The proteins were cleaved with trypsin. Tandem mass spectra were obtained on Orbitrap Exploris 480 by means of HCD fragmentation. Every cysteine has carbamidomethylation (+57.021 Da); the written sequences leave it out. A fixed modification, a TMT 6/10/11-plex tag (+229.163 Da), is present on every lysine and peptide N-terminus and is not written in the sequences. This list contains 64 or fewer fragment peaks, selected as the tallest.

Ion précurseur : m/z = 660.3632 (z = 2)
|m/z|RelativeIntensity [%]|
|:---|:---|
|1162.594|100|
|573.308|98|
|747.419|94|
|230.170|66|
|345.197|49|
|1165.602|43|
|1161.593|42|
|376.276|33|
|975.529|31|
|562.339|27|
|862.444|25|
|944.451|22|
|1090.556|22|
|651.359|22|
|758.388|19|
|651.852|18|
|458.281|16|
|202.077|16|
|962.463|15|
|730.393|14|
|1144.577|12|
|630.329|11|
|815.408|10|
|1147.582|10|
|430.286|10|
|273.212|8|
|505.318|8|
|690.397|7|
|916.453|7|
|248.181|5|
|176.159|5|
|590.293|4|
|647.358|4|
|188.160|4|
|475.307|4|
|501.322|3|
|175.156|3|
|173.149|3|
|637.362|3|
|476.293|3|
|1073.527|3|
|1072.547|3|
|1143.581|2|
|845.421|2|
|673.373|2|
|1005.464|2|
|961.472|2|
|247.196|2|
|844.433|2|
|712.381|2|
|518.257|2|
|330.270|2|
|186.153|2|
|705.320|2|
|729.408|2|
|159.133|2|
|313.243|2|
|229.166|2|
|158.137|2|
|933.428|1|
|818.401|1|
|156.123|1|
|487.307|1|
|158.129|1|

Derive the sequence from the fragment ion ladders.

The 2+ precursor at m/z 660.3632 corresponds to a neutral mass of 1318.712 Da.

y ladder from the C-terminus, baseline water + proton = 19.018:
y1 376.276: +357.258 = K(+229.16)
y2 505.318: +129.042 = E
y3 562.339: +57.021 = G
y4 690.397: +128.058 = Q
y5 747.419: +57.022 = G
y6 862.444: +115.025 = D
y7 975.529: +113.085 = L/I
MH+ minus the last y ion: 344.19 = D with the terminal +229.16

The b-ion series, read from the N-terminus, with a start of 1.007 (one proton):
b1 345.197: +344.190 = D with the terminal +229.16
b2 458.281: +113.084 = L/I
b3 573.308: +115.027 = D
b4 630.329: +57.021 = G
b5 758.388: +128.059 = Q
b6 815.408: +57.020 = G
b7 944.451: +129.043 = E
Delta (MH+ - H2O - last b): 357.26 = K(+229.16)

Record: peptide DLDGQGEK, matched; mass 1318.713 Da, calculated. The steps do not tell L from I, so the letters chosen there are not shown by the ladders.

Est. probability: 99%
What each peak is:
376.276	y1
505.318	y2
562.339	y3
690.397	y4
747.419	y5
862.444	y6
975.529	y7
345.197	b1
458.281	b2
573.308	b3
630.329	b4
758.388	b5
815.408	b6
944.451	b7
487.307	y2-H2O
673.373	y4-NH3
729.408	y5-H2O
730.393	y5-NH3
844.433	y6-H2O
845.421	y6-NH3
430.286	a2
916.453	a7
651.359	precursor-H2O^2+
651.852	precursor-NH3^2+
230.170	tag ion